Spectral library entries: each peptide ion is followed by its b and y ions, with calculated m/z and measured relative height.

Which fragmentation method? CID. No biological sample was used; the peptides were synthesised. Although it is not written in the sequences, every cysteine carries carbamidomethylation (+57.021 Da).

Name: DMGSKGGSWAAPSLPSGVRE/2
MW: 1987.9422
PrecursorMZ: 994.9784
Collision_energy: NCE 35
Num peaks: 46
304.096 1 b3+
304.162 1 y2+
391.128 2 b4+
403.230 1 y3+
460.251 1 y4+
489.211 1 b10++
519.223 1 b5+
542.293 1 y11++
547.283 1 y5+
573.256 1 b12++
576.245 1 b6+
633.266 2 b7+
635.333 1 y12++
644.336 43 y6+
673.314 1 b14++
707.360 1 y14++
720.298 2 b8+
757.420 5 y7+
765.356 1 b16++
799.918 8 y16++
843.401 4 b18++
843.434 4 y17++
844.452 5 y8+
871.945 12 y18++
906.377 5 b9+
921.452 9 b19++
937.465 65 y19++
941.505 100 y9+
977.415 10 b10+
1012.542 36 y10+
1048.452 22 b11+
1083.579 22 y11+
1145.504 1 b12+
1232.536 2 b13+
1269.659 11 y12+
1345.620 18 b14+
1356.691 5 y13+
1413.712 7 y14+
1442.673 1 b15+
1470.734 24 y15+
1529.705 1 b16+
1586.727 1 b17+
1598.828 1 y16+
1685.795 1 b18+
1685.861 1 y17+
1742.882 1 y18+

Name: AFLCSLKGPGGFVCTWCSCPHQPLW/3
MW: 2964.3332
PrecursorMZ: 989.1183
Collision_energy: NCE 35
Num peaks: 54
318.181 1 y2+
332.197 3 b3+
389.206 1 y6++
415.234 10 y3+
439.234 2 b8++
469.221 3 y7++
492.228 5 b4+
512.737 3 y8++
516.271 4 b10++
543.293 6 y4+
579.260 3 b5+
592.752 8 y9++
618.316 9 b12++
680.352 14 y5+
685.792 8 y10++
692.344 16 b6+
736.316 11 y11++
777.404 86 y6+
798.389 14 b15++
816.331 39 y12++
820.439 20 b7+
865.865 13 y13++
877.460 19 b8+
891.429 24 b16++
937.435 41 y7+
939.400 20 y14++
967.910 14 y15++
971.444 100 b17++
974.513 6 b9+
996.421 1 y16++
1014.960 9 b18++
1024.467 49 y8+
1031.534 10 b10+
1044.948 21 y17++
1073.458 61 y18++
1088.556 13 b11+
1094.975 17 b19++
1137.506 23 y19++
1143.502 2 b20++
1184.498 60 y9+
1212.031 4 b21++
1235.624 20 b12+
1324.587 4 b23++
1334.693 27 b13+
1370.577 23 y10+
1374.121 12 y23++
1447.655 1 y24++
1471.625 13 y11+
1494.723 7 b14+
1595.771 5 b15+
1631.655 14 y12+
1730.724 2 y13+
1781.850 3 b16+
1941.881 1 b17+

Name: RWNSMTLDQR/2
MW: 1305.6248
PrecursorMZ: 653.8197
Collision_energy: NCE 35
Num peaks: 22
303.178 61 y2+
338.155 1 b5++
343.188 1 b2+
418.204 1 y3+
445.221 1 b7++
457.231 1 b3+
482.729 1 y8++
502.735 1 b8++
531.289 1 y4+
544.263 1 b4+
566.764 1 b9++
575.769 1 y9++
632.336 2 y5+
675.303 2 b5+
763.377 1 y6+
776.351 1 b6+
850.409 1 y7+
889.435 2 b7+
964.452 1 y8+
1004.462 100 b8+
1132.520 3 b9+
1150.531 3 y9+

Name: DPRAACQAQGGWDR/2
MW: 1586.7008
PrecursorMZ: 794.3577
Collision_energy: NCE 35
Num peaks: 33
290.146 1 y2+
369.188 1 b3+
395.186 1 y7++
400.179 1 b7++
435.698 1 b8++
440.225 1 b4+
459.215 1 y8++
476.225 1 y3+
511.262 1 b5+
528.238 1 b10++
533.247 1 y4+
539.230 1 y9++
574.749 1 y10++
590.268 1 y5+
610.267 1 y11++
649.788 1 b12++
671.293 1 b6+
688.318 1 y12++
707.302 1 b13++
718.327 1 y6+
736.844 100 y13++
789.364 1 y7+
870.389 1 b8+
917.422 1 y8+
998.447 1 b9+
1055.469 1 b10+
1077.453 1 y9+
1112.490 1 b11+
1148.490 1 y10+
1219.527 1 y11+
1298.569 2 b12+
1375.628 1 y12+
1413.596 1 b13+